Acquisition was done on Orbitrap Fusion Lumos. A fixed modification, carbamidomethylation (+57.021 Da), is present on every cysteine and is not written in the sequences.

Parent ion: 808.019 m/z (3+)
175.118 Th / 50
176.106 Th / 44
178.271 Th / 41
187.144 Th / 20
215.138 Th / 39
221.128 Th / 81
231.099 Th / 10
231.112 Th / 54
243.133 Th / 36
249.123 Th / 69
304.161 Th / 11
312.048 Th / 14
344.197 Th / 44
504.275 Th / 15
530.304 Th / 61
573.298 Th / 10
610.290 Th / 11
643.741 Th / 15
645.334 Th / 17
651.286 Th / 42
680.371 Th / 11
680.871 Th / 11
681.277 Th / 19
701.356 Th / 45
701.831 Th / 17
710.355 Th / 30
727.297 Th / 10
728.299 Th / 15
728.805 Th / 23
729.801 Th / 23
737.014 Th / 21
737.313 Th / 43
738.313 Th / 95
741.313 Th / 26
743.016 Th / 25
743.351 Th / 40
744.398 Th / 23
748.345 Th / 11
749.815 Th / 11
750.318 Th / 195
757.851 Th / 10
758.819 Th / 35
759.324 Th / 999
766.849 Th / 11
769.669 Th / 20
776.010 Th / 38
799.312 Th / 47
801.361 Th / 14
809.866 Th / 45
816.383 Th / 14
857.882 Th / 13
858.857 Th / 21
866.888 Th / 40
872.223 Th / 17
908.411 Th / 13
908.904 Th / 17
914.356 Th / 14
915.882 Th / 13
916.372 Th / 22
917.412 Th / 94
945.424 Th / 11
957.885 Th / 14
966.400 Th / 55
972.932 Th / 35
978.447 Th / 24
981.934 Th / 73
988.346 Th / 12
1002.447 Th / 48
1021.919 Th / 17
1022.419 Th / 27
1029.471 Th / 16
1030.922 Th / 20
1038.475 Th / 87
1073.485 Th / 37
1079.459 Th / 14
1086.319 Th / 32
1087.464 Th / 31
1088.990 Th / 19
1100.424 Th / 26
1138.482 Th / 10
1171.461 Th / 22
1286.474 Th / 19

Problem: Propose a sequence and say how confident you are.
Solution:
  FTLETNSESNKAGEDGAS[Phospho]TVER 95%

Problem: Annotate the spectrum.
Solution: 175.118 y1, 221.128 a2, 231.112 b2-H2O, 249.123 b2, 304.161 y2, 344.197 b3-H2O, 504.275 y4, 573.298 y5-H3PO4, 701.356 y7-H3PO4, 701.831 y14-H3PO4²⁺, 809.866 y16-H3PO4²⁺, 816.383 y8-H3PO4, 858.857 y16²⁺, 866.888 y17-H3PO4²⁺, 914.356 y8, 915.882 y17²⁺, 916.372 y17²⁺ 13C, 917.412 y18-H3PO4²⁺, 945.424 y9-H3PO4, 957.885 y18-NH3²⁺, 966.400 y18²⁺, 981.934 y19-H3PO4²⁺, 1002.447 y10-H3PO4, 1021.919 y19-H2O²⁺, 1022.419 y19-H2O²⁺ 13C, 1030.922 y19²⁺, 1038.475 y20-H3PO4²⁺, 1073.485 y11-H3PO4, 1087.464 y20²⁺, 1088.990 y21-H3PO4²⁺, 1100.424 y10, 1171.461 y11

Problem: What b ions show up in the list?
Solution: b2.

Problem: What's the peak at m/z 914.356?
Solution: m/z 914.356 corresponds to y8, i.e. the last 8 residues (DGASTVER), charge 1+.

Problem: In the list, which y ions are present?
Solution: y1, y2, y4, y8, y10, y11, y16, y17, y18, y19 and y20.